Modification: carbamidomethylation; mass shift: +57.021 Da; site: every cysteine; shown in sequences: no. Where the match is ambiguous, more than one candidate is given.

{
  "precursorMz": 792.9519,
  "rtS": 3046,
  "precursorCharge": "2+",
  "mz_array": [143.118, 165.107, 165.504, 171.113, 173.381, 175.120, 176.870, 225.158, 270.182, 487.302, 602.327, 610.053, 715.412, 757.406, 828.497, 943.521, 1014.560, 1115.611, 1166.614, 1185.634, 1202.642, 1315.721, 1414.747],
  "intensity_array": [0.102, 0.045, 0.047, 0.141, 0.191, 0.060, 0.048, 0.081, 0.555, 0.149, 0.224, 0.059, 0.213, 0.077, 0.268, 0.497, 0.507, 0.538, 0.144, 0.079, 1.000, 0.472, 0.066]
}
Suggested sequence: GIVLSTADLIDQLAR
Estimated probability: 99%
Calculated monoisotopic mass: 1583.8883 Da
Intensity explained: 86%
Organism: Ferrimicrobium acidiphilum
Specificity: one end was not made by the enzyme
Order not shown by the fragments: G1-I2, Q12-A14
Assignments: {"a2": 143.118, "b2": 171.113, "y1": 175.120, "b3": 270.182, "y4": 487.302, "y5": 602.327, "y6": 715.412, "b8": 757.406, "y7": 828.497, "y8": 943.521, "y9": 1014.560, "y10": 1115.611, "y11": 1202.642, "y12": 1315.721}

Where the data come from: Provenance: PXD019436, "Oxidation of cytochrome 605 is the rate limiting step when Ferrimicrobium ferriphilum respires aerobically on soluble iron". The analysed material came from Ferrimicrobium acidiphilum DSM 19497. The sample: strain: DSM 19497; material: cells. Protease for the digest: trypsin. The instrument was Orbitrap Fusion, and the fragmentation method was HCD.